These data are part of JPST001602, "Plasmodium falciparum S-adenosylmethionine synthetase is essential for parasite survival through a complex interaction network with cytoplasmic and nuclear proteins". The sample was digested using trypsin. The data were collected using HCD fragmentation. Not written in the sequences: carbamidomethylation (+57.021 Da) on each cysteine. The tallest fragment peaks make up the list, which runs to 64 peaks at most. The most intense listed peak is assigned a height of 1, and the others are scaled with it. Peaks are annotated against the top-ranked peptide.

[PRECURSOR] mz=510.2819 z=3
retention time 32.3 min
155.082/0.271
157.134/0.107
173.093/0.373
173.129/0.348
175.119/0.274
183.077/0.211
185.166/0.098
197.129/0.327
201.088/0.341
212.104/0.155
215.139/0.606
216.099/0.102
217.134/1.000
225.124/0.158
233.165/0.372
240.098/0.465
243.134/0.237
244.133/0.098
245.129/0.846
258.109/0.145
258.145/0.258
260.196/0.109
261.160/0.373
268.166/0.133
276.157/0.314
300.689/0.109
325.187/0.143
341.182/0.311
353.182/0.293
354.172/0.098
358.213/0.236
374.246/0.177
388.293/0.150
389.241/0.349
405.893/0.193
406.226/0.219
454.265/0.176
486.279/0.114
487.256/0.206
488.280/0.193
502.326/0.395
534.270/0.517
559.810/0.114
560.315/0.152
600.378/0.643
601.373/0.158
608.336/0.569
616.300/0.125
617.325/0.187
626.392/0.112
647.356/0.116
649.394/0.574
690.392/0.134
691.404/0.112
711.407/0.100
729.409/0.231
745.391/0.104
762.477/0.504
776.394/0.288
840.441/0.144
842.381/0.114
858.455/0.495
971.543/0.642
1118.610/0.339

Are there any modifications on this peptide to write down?
Modifications to report: none.

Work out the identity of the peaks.
| m/z | ion |
|---|---|
| 260.20 | y2 |
| 388.29 | y3 |
| 600.38 | y5 |
| 300.69 | y5++ |
| 729.41 | y6 |
| 858.46 | y7 |
| 971.54 | y8 |
| 486.28 | y8++ |
| 1118.61 | y9 |
| 559.81 | y9++ |
| 608.34 | y10++ |
| 405.89 | y10+++ |
| 201.09 | b2 |
| 711.41 | y6-H2O |
| 840.44 | y7-H2O |
| 691.40 | y12-H2O++ |
| 183.08 | b2-H2O |
| 173.09 | a2 |
| 341.18 | int PDK |
| 358.21 | int IPF |
| 454.27 | int PDKI |
| 487.26 | int PFLE |
| 616.30 | int PFLEE |
| 406.23 | y10+++ isotope |
| 560.32 | y9++ isotope |

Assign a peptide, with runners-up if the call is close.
{"EAIPFLEEPDKIK": "99%"}